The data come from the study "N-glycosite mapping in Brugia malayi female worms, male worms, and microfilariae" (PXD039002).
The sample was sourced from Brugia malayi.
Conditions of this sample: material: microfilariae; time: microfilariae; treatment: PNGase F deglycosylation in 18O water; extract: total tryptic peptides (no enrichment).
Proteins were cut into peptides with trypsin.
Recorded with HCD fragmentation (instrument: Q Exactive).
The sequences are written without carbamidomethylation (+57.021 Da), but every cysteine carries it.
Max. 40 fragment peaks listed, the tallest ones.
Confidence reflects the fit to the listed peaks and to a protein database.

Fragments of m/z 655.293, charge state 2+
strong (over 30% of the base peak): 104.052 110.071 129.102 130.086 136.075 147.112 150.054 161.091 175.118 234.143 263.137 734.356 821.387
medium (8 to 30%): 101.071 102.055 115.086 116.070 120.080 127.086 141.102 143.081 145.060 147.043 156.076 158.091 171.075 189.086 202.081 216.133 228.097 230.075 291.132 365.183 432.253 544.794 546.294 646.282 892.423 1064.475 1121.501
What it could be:
1. TSGGDASGMNSAVR - high
Molecular formula: C49H84N18O22S
Explained intensity: 42%
Stretches of unproven order: T1-S2, G4-D5, G8-M9, S11-V13
Peak identities: 104.052 is imm M, 158.091 is y1-NH3, 161.091 is a2, 171.075 is b2-H2O, 175.118 is y1, 189.086 is b2, 202.081 is int(SGG), 228.097 is b3-H2O, 230.075 is int(GGD), 432.253 is y4, 546.294 is y5, 646.282 is p-H2O++, 734.356 is y7, 821.387 is y8, 892.423 is y9, 1064.475 is y11, 1121.501 is y12